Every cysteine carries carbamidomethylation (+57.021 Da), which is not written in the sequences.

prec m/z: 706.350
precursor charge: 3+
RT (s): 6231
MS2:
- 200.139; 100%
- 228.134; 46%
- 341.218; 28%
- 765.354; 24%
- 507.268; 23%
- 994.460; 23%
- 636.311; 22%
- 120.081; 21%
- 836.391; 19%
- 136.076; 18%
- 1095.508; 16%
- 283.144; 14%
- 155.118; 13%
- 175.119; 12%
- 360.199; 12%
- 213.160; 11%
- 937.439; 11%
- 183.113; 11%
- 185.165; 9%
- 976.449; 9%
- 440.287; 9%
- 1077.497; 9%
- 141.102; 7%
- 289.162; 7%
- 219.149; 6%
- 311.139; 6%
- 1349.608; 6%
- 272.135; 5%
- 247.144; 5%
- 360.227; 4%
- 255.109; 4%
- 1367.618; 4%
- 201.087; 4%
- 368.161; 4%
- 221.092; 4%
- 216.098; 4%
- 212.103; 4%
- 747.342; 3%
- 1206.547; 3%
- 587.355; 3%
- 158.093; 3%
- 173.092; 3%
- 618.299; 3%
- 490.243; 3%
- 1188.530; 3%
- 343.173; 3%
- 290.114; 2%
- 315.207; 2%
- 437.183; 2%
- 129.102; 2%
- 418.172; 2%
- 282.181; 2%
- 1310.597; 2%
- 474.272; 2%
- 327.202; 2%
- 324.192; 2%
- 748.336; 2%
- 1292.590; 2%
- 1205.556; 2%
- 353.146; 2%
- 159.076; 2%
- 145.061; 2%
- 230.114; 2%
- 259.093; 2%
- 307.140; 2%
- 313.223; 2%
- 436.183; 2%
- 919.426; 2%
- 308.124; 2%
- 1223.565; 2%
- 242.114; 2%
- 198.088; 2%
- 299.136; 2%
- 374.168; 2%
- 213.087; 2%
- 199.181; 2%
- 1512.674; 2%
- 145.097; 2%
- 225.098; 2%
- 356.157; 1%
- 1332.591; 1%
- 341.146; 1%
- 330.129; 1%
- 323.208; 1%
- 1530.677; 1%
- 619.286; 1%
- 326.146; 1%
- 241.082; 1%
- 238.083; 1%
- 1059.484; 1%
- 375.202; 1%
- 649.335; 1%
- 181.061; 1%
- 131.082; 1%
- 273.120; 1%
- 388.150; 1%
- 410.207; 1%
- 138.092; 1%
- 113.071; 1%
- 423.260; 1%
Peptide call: NIIVFYGSQTGTAEEFANR
ID confidence: confident
Modified residues: none
Molecular formula: C94H141N25O31
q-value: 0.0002
Protein match: NADPH--cytochrome P450 reductase (Por, P37040)
Position in protein: 79-97
Taxon: Mus musculus
Assigned peaks: {"y1": 175.119, "y2": 289.162, "y3": 360.199, "y4": 507.268, "y5": 636.311, "y6": 765.354, "y7": 836.391, "y8": 937.439, "y9": 994.460, "y10": 1095.508, "y11": 1223.565, "y12": 1310.597, "y13": 1367.618, "y14": 1530.677, "b2": 228.134, "b3": 341.218, "b4": 440.287, "b5": 587.355, "y1-NH3": 158.093, "y2-NH3": 272.135, "y3-NH3": 343.173, "y4-NH3": 490.243, "y5-H2O": 618.299, "y5-NH3": 619.286, "y6-H2O": 747.342, "y8-H2O": 919.426, "y9-H2O": 976.449, "y10-H2O": 1077.497, "y11-H2O": 1205.556, "y11-NH3": 1206.547, "y12-H2O": 1292.590, "y13-H2O": 1349.608, "y14-H2O": 1512.674, "b3-H2O": 323.208, "b3-NH3": 324.192, "b4-NH3": 423.260, "a2": 200.139, "a3": 313.223, "internal-TG-CO": 131.082, "internal-GS": 145.061, "internal-TA-CO": 145.097, "internal-TG": 159.076, "internal-TA": 173.092, "internal-IV-CO": 185.165, "internal-SQ-H2O": 198.088, "internal-AE": 201.087, "internal-QT-H2O": 212.103, "internal-IV": 213.160, "internal-SQ": 216.098, "internal-VF-CO": 219.149, "internal-YG": 221.092, "internal-QT": 230.114, "internal-EE-H2O": 241.082, "internal-VF": 247.144, "internal-GSQ-H2O": 255.109, "internal-EE": 259.093, "internal-GSQ": 273.120, "internal-FY-CO": 283.144, "internal-YGS-H2O": 290.114, "internal-YGS": 308.124, "internal-FY": 311.139, "internal-AEE": 330.129, "internal-IVF": 360.227, "internal-FYG": 368.161, "internal-GSQT": 374.168, "internal-VFY": 410.207, "internal-YGSQ": 436.183, "imm. F": 120.081, "imm. Y": 136.076}

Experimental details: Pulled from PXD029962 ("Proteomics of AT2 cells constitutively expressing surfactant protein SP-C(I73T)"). The sample under study is from Mus musculus. Sample details: strain: C57BL/6J; material: isolated lung alveolar type 2 cells; genotype: Sftpc I73T knock-in (I73T/CreERT). Protease: trypsin. For these measurements the instrument was Q Exactive HF and fragmentation was done by HCD.